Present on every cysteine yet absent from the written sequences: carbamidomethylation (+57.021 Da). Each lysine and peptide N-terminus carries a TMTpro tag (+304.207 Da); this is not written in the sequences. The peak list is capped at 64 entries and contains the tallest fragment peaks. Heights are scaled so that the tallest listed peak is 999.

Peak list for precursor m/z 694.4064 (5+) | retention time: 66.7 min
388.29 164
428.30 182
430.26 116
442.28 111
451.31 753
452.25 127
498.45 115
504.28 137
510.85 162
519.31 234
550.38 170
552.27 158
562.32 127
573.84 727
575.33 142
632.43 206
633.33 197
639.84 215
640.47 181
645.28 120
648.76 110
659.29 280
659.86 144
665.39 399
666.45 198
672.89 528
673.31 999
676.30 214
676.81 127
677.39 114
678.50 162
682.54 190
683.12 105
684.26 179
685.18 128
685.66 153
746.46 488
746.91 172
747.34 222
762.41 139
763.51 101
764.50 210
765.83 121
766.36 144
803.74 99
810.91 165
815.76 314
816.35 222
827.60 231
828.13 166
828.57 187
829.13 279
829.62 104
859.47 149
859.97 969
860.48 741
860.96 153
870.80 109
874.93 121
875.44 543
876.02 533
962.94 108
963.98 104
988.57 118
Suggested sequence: TILNLEAKEEPETIEEHKK
Estimated confidence: near certain
Calculated mass: 3467.0029 Da; Precursor mass error: -2.1 ppm; Share of listed intensity explained: 28%; Bond coverage: 6 of 18; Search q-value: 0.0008; Source protein: Inositol 1,4,5-triphosphate receptor associated 2 (IRAG2, Q12912); Protein's organism: Homo sapiens; Order taken from the database: T1-I2, E6-E10, P11-K18
Matched peaks:
451.31: y1
452.25: y1 iso1
519.31: b2
573.84: y9+++
632.43: b3
746.46: b4
859.47: b5
859.97: y9++
875.44: b10++
988.57: b6 or b12++

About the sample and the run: Organism of origin: Homo sapiens. Recorded for this sample: strain: Ramos; material: cells; extract: streptavidin enrichment of probe-labelled proteins (protein-directed ABPP); method: TMT multiplex, MS3, Orbitrap; multiplexed conditions: DMSO or competitors FWG-1A, FWG-1B, FWG-2A, FWG-2B (50 µM, 3 h) followed by alkyne probes FWG-3A, FWG-3B, FWG-4A, FWG-4B (10 µM, 1 h); fraction: 07. Peptides were produced with trypsin as the protease. Fragmentation = CID. Expect fragment mass errors of up to 0.5 m/z.